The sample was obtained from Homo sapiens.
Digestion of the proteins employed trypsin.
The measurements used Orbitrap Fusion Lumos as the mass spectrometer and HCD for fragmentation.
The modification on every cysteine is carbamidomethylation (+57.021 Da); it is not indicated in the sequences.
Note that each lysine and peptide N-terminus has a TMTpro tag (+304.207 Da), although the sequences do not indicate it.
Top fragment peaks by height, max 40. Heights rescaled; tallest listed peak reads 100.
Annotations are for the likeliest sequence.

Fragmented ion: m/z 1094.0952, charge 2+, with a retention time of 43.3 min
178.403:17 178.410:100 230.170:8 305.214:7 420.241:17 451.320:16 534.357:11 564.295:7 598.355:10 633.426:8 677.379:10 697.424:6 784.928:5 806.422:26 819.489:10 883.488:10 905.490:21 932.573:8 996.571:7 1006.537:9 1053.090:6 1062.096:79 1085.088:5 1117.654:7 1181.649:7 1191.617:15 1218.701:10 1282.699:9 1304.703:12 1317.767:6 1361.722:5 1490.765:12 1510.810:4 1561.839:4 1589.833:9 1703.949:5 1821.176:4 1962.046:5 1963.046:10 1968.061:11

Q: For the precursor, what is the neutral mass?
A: Take the m/z, subtract 1.00728, multiply what remains by 2, and you get 2186.176 Da.

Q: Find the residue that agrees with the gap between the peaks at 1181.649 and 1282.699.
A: The observed gap, 101.050, agrees with the residue mass of threonine (T), 101.048.

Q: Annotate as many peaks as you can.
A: {"y1 +K": 451.320, "y2 +M[Oxidation]": 598.355, "y3 +V": 697.424, "y5 +GE": 883.488, "y6 +L": 996.571, "y8 +GQ": 1181.649, "y9 +T": 1282.699, "y11 +EV": 1510.810, "b1 +D": 420.241, "b3 +GS": 564.295, "b4 +L": 677.379, "b5 +E": 806.422, "b6 +V": 905.490, "b7 +T": 1006.537, "b9 +GQ": 1191.617, "b10 +L": 1304.703, "b11 +G": 1361.722, "b12 +E": 1490.765, "b13 +V": 1589.833, "y2-CH4SO": 534.357, "y3-CH4SO": 633.426, "y5-CH4SO": 819.489, "y6-CH4SO": 932.573, "y8-CH4SO": 1117.654, "y9-CH4SO": 1218.701, "y10-CH4SO": 1317.767, "y14-CH4SO": 1703.949, "a13": 1561.839, "parent-CH4SO++": 1062.096, "parent-H2O++": 1085.088, "cleaved tag": 305.214}

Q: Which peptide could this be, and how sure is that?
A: DGSLEVTGQLGEVM[Oxidation]K
Estimated confidence: high

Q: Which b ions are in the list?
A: b1, b3, b4, b5, b6, b7, b9, b10, b11, b12 and b13.

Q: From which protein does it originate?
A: Lon protease homolog, mitochondrial (LONP1, P36776), residues 797 to 811.

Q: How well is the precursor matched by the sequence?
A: The theoretical value, m/z 1094.0948, yields a relative error of +0.4 ppm.